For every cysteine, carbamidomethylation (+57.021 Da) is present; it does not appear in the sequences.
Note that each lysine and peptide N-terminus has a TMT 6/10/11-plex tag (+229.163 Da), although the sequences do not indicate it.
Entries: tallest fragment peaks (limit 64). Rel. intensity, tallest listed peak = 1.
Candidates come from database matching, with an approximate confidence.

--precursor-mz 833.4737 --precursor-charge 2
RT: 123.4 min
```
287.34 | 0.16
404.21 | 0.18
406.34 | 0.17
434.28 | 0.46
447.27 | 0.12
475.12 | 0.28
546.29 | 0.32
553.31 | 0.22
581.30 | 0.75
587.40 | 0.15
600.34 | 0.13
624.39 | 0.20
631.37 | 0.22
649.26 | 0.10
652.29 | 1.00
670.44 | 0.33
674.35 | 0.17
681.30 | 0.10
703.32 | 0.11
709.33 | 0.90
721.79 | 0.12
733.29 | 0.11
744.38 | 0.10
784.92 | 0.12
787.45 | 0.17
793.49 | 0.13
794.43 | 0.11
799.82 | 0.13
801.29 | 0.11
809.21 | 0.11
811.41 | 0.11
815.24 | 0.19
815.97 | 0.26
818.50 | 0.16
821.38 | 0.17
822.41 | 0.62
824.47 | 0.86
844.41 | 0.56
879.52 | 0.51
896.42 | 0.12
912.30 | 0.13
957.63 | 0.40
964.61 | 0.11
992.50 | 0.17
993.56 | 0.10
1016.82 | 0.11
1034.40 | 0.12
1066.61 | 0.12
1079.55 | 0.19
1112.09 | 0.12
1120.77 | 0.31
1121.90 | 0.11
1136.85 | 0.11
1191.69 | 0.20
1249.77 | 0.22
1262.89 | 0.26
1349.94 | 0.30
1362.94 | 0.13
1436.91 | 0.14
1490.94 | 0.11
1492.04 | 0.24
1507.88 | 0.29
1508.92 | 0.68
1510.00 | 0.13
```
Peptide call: SSAAYIGLSGLLER
Certainty: 0.99
Next best: none in contention
PTMs: only the fixed ones
Bond coverage: 12 of 13
From protein: Uncharacterized protein (PAPYR_804, A0ABQ8UXD9)
Taxon: Paratrimastix pyriformis
Neutral mass: 1664.933 Da
Residues the ladder does not order: G10-L11
Peak annotations:
```
287.34 | 0.16 (?)
404.21 | 0.18 (b2)
406.34 | 0.17 (?)
434.28 | 0.46 (?)
447.27 | 0.12 (a3)
475.12 | 0.28 (b3)
546.29 | 0.32 (b4)
553.31 | 0.22 (?)
581.30 | 0.75 (?)
587.40 | 0.15 (y5)
600.34 | 0.13 (?)
624.39 | 0.20 (?)
631.37 | 0.22 (?)
649.26 | 0.10 (?)
652.29 | 1.00 (?)
670.44 | 0.33 (?)
674.35 | 0.17 (y6)
681.30 | 0.10 (a5)
703.32 | 0.11 (?)
709.33 | 0.90 (b5)
721.79 | 0.12 (?)
733.29 | 0.11 (?)
744.38 | 0.10 (?)
784.92 | 0.12 (?)
787.45 | 0.17 (y7)
793.49 | 0.13 (?)
794.43 | 0.11 (?)
799.82 | 0.13 (?)
801.29 | 0.11 (?)
809.21 | 0.11 (?)
811.41 | 0.11 (?)
815.24 | 0.19 (?)
815.97 | 0.26 (?)
818.50 | 0.16 (?)
821.38 | 0.17 (?)
822.41 | 0.62 (b6)
824.47 | 0.86 (precursor-H2O++)
844.41 | 0.56 (y8)
879.52 | 0.51 (b7)
896.42 | 0.12 (?)
912.30 | 0.13 (?)
957.63 | 0.40 (y9)
964.61 | 0.11 (?)
992.50 | 0.17 (b8)
993.56 | 0.10 (b8 M+1)
1016.82 | 0.11 (?)
1034.40 | 0.12 (?)
1066.61 | 0.12 (?)
1079.55 | 0.19 (b9)
1112.09 | 0.12 (?)
1120.77 | 0.31 (y10)
1121.90 | 0.11 (y10 M+1)
1136.85 | 0.11 (?)
1191.69 | 0.20 (y11)
1249.77 | 0.22 (b11)
1262.89 | 0.26 (y12)
1349.94 | 0.30 (y13)
1362.94 | 0.13 (b12)
1436.91 | 0.14 (?)
1490.94 | 0.11 (?)
1492.04 | 0.24 (b13)
1507.88 | 0.29 (?)
1508.92 | 0.68 (?)
1510.00 | 0.13 (?)
```

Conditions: Organism(s): Paratrimastix pyriformis. Peptides were produced with trypsin as the protease. Instrument: Orbitrap Fusion (fragmentation by CID). The fragment scans are low resolution (about ±0.5 m/z).